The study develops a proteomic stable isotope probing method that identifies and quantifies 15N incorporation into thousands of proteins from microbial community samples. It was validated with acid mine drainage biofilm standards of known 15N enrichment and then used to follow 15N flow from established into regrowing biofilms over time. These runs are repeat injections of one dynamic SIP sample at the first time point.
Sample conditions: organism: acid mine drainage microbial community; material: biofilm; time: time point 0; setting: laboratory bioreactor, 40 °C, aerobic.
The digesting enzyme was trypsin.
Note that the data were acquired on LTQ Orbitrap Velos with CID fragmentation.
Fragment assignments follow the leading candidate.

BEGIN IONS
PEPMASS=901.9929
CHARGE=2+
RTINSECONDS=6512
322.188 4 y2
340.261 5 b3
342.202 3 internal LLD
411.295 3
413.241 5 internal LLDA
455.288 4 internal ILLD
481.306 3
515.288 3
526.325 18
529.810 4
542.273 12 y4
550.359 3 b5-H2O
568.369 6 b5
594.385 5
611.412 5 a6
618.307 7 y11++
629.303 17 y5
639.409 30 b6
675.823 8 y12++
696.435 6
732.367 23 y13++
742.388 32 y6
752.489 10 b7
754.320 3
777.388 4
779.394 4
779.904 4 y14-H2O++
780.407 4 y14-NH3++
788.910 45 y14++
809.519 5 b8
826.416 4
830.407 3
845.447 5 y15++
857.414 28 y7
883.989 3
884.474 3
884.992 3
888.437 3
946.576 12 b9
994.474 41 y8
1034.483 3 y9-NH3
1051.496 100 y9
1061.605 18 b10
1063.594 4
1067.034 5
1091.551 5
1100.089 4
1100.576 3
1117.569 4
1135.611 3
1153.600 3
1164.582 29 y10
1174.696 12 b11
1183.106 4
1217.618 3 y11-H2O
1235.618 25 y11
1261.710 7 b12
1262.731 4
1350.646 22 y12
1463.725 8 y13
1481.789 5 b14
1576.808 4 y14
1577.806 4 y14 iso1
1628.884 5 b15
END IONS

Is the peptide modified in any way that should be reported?
The answer is no.

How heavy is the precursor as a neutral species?
Result 1801.971 Da; calc: (m/z − 1.00728) × 2.

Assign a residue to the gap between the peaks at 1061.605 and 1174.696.
Measured gap 113.091 versus residue mass 113.084: a match to leucine or isoleucine (L/I).

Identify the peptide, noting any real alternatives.
IILLDALGHDLSGYFR
Probability correct: 0.99
Close rivals: n/a

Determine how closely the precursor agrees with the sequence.
Computed m/z 901.9936, giving -0.8 ppm error.

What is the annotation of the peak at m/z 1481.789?
The peak at m/z 1481.789 is assigned to b14, which represents the first 14 residues (IILLDALGHDLSGY), charge 1+.

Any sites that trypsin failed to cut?
Zero.